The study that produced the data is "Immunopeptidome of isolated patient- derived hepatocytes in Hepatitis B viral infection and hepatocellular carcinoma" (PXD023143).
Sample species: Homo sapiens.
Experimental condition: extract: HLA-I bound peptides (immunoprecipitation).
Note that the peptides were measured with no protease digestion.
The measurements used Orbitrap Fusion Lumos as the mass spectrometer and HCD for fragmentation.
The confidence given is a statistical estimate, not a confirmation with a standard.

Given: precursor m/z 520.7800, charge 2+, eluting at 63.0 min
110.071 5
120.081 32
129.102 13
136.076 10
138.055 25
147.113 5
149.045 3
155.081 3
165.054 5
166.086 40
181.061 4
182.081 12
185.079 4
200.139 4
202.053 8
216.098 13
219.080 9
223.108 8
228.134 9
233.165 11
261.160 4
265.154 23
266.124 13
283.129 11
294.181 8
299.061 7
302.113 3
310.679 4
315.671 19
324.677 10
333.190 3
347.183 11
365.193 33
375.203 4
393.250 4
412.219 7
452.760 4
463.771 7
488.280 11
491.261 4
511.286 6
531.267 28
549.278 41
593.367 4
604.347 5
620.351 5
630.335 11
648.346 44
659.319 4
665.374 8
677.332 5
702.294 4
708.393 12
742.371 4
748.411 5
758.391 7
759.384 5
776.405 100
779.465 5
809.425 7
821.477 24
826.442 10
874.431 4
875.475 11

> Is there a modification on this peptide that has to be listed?
None to report.

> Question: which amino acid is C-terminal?
F, that is, phenylalanine.

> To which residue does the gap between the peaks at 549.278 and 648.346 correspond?
Subtraction gives 99.068, which matches the residue mass of valine (V) (99.068).

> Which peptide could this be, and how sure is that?
HQVPSVQVF [secure, 99%]

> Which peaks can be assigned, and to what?
166.086	y1 +F
265.154	y2 +V
266.124	b2 +HQ
365.193	b3 +V
549.278	b5 +PS
648.346	b6 +V
324.677	b6^2
776.405	b7 +Q
875.475	b8 +V
375.203	y3-H2O
347.183	b3-H2O
531.267	b5-H2O
630.335	b6-H2O
315.671	b6-H2O^2
758.391	b7-H2O
759.384	b7-NH3
620.351	a6
748.411	a7
200.139	int. QV-CO
228.134	int. QV
412.219	int. QVPS
511.286	int. PSVQV
110.071	immonium H
120.081	immonium F

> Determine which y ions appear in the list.
y1 and y2.

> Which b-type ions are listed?
b2, b3, b5, b6, b7 and b8.

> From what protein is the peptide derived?
Interleukin-6 receptor subunit beta (IL6ST, P40189), residues 769 to 777.

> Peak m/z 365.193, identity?
You are looking at b3 at m/z 365.193, which corresponds to the first 3 residues (HQV), charge 1+.